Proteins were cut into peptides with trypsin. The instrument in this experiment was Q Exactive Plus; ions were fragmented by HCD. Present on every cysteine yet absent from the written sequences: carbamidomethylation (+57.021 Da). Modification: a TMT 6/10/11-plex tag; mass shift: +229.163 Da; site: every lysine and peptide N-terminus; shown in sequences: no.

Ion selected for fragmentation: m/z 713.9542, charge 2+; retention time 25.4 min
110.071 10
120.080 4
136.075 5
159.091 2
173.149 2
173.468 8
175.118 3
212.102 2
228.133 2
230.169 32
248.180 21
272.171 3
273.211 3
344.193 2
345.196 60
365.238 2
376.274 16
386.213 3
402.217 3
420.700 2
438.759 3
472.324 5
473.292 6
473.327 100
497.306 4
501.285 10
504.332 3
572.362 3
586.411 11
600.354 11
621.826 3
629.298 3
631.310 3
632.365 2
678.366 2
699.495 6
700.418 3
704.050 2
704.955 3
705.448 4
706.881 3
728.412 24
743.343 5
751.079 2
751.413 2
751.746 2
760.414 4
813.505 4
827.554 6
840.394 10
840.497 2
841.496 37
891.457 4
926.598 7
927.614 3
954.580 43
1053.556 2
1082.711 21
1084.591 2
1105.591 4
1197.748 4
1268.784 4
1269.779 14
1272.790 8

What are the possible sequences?
#1 N[Deamidated]GVVQLIPK (99%)

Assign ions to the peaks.
228.133 = internal-VQ, 230.169 = whole tag, 345.196 = b1, 376.274 = y1, 402.217 = b2, 473.292 = a3, 473.327 = y2, 501.285 = b3, 572.362 = a4, 586.411 = y3, 600.354 = b4, 699.495 = y4, 700.418 = a5, 704.955 = prec-H2O^2, 728.412 = b5, 813.505 = a6, 827.554 = y5, 841.496 = b6, 954.580 = b7, 1082.711 = y8

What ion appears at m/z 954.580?
m/z 954.580 = b7; the first 7 residues (NGVVQLI), charge 1+.

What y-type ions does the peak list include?
y1, y2, y3, y4, y5 and y8.

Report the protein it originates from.
Chitin synthase (CTHT_0062640, G0SE66, Chaetomium thermophilum), residues 318 to 326.